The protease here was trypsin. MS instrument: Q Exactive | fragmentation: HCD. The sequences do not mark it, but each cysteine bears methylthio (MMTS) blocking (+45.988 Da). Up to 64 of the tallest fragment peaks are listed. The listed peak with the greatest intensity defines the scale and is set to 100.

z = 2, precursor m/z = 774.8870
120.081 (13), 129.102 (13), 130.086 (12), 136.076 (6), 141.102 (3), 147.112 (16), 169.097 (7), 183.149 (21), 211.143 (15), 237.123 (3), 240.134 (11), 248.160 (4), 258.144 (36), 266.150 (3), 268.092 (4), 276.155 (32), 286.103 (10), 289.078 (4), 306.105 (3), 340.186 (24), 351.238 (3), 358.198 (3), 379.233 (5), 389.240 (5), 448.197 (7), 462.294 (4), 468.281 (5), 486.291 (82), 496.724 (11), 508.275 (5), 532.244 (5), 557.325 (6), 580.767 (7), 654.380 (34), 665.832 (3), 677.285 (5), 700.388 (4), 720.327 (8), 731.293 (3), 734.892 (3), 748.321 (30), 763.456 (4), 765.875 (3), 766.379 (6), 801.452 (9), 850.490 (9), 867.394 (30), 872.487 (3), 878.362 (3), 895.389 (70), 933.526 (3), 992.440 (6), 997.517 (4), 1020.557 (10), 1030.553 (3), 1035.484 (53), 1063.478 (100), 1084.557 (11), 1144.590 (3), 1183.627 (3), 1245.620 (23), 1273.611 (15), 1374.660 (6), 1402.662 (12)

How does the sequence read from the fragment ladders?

With a charge of 2+, the precursor at m/z 774.8870 amounts to 1547.759 Da as a neutral molecule.

y ions in order from the C-terminus, measured from water plus a proton (19.018):
y1 147.112: +128.094 = K
y2 276.155: +129.043 = E
y3 389.240: +113.085 = L/I
y4 486.291: +97.051 = P
y5 557.325: +71.034 = A
y6 654.380: +97.055 = P
y7 801.452: +147.072 = F
y8 872.487: +71.035 = A
y10 1030.553: +158.066 = tentatively A + S, or G + T, order unknown
y11 1144.590: +114.037 = N
Remainder from the last y ion to MH+: 404.18 = an open gap

With a proton (1.007) as the starting point, the b ladder from the N-terminus reads:
b2 306.105: +305.098 = tentatively C(+45.99) + R, order unknown
b 677.285: +371.180 = an open gap
b 748.321: +71.036 = A
b 895.389: +147.068 = F
b 992.440: +97.051 = P
b 1063.478: +71.038 = A
b 1273.611: +210.133 = tentatively L/I + P, order unknown
b 1402.662: +129.051 = E
What remains between the final b ion and the whole peptide (MH+, less water)? 128.09 = K

Given the precursor mass, the b ion at 306.105 and the y ion at 1144.590 break bonds that are 99.08 apart: V

These singly charged ions give only part of the sequence: <gap 305.098>VN<gap 158.066>AFPAPLEK. Mass does not tell L from I, so L stands for either.

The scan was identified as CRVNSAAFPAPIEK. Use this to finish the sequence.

Gap 305.098 -> C[Methylthio]R (305.098)
Gap 158.066 -> SA (158.069)
The peptide's calculated mass is 1547.759 Da.

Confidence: 99%
Fragment assignments:
mz,ion
147.112,y1
276.155,y2
389.240,y3
486.291,y4
557.325,y5
654.380,y6
801.452,y7
872.487,y8
1030.553,y10
1144.590,y11
700.388,y13^2+
306.105,b2
677.285,b6
748.321,b7
895.389,b8
448.197,b8^2+
992.440,b9
496.724,b9^2+
1063.478,b10
532.244,b10^2+
580.767,b11^2+
1273.611,b12
1402.662,b13
129.102,y1-H2O
130.086,y1-NH3
258.144,y2-H2O
468.281,y4-H2O
289.078,b2-NH3
731.293,b7-NH3
878.362,b8-NH3
720.327,a7
867.394,a8
1035.484,a10
1245.620,a12
1374.660,a13
765.875,precursor-H2O^2+
766.379,precursor-NH3^2+
141.102,internal PA-CO
169.097,internal PA
183.149,internal PI-CO
211.143,internal PI
266.150,internal PAP
340.186,internal PIE
379.233,internal PAPI
508.275,internal PAPIE
120.081,Imm-F
Another precursor seems to contribute: DSTYSM[Oxidation]SSTLTLTK, 2+, precursor 775.86. Ions: y2 248.160, y4 462.294, y7 763.456, y8 850.490, y9 997.517, y10 1084.557